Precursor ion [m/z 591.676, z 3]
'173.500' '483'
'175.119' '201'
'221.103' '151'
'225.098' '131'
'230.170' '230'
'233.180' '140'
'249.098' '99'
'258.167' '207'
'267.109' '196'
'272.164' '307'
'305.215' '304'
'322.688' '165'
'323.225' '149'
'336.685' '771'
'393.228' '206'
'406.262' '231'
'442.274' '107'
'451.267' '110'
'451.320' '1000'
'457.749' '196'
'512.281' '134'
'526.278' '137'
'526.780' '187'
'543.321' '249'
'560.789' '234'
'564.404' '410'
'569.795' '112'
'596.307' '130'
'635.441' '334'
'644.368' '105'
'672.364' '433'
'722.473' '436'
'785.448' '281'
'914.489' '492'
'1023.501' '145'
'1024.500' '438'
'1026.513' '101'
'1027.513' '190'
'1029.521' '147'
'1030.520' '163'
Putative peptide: [+304.2071]-THELEHSAIK[+304.2071]
Chance of being right: 99%
Monoisotopic mass: 1772.0078 Da | Share of listed intensity explained: 66% | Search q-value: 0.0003 | Residues whose order the peaks leave open: none
Peak assignments: internal-HS 225.098, internal-HE-H2O 249.098, internal-HE 267.109, b2++ 272.164, whole tag 305.215, b3++ 336.685, b4++ 393.228, b1 406.262, y1 451.320, b5++ 457.749, b6++ 526.278, b2 543.321, b7-H2O++ 560.789, y2 564.404, b7++ 569.795, b8-H2O++ 596.307, y3 635.441, a3 644.368, b3 672.364, y4 722.473, b4 785.448, b5 914.489

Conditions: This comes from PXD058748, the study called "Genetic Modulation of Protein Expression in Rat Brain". Sample: Rattus norvegicus. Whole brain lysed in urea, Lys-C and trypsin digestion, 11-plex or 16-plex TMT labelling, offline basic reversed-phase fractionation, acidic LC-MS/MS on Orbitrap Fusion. Experimental condition: material: whole brain. Proteolysis: trypsin. Instrument: Orbitrap Fusion (fragmentation by HCD).